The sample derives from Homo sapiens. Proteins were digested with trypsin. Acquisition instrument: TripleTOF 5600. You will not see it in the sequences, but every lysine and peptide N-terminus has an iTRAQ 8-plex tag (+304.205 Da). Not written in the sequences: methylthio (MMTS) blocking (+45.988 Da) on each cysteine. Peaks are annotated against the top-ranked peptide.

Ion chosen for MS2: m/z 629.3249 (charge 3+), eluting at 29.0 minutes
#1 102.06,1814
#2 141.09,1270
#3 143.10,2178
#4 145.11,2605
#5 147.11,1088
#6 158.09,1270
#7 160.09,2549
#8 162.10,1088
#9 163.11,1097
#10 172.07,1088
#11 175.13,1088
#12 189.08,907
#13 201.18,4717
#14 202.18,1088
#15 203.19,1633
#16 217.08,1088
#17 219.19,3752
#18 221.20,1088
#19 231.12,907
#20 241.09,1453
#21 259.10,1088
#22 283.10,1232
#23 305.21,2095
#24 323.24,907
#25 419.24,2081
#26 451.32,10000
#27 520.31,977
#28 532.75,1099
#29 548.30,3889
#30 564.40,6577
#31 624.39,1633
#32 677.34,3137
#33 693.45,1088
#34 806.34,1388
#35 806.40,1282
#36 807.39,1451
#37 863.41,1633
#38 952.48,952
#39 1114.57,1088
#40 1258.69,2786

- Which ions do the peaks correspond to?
  * 451.32 = y_1
* 564.40 = y_2
* 693.45 = y_3
* 548.30 = b_2
* 677.34 = b_3
* 863.41 = b_5
* 520.31 = a_2
* 305.21 = tag ion

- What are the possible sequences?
  NEEEGNSEEIK (almost certain, 99%)

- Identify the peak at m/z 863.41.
  You are looking at b_5 at m/z 863.41, which corresponds to the first 5 residues (NEEEG), charge 1+.

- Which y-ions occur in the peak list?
  y1, y2 and y3.